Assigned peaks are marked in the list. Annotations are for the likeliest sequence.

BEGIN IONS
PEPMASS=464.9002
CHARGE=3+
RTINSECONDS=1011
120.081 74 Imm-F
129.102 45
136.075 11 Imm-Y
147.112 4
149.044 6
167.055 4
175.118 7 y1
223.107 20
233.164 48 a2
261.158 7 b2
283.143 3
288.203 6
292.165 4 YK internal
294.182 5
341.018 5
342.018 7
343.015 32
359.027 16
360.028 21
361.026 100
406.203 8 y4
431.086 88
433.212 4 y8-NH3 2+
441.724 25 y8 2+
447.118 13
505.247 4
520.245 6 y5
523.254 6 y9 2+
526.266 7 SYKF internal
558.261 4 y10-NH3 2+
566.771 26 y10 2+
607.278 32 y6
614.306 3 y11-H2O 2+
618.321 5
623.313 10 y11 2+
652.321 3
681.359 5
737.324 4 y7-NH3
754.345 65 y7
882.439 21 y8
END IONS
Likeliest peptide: FLSYKFSNSGSR
Assignment confidence: high, 99%
Mods: none
Molecular formula: C63H93N17O19
Theoretical neutral mass: 1391.6834 Da
Bonds covered: 9 of 11
Taxon: Homo sapiens
Neutral mass: 1391.679 Da

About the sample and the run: The sample was prepared from Homo sapiens. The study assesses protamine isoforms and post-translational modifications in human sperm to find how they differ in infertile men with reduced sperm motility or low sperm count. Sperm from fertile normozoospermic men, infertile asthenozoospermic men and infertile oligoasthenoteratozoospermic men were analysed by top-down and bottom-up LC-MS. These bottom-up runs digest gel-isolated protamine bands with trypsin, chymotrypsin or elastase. Conditions of this sample: material: sperm; extract: acid-extracted protamines, gel bands of protamine 1 and 2. Protease: trypsin. The instrument used was Orbitrap Fusion Lumos.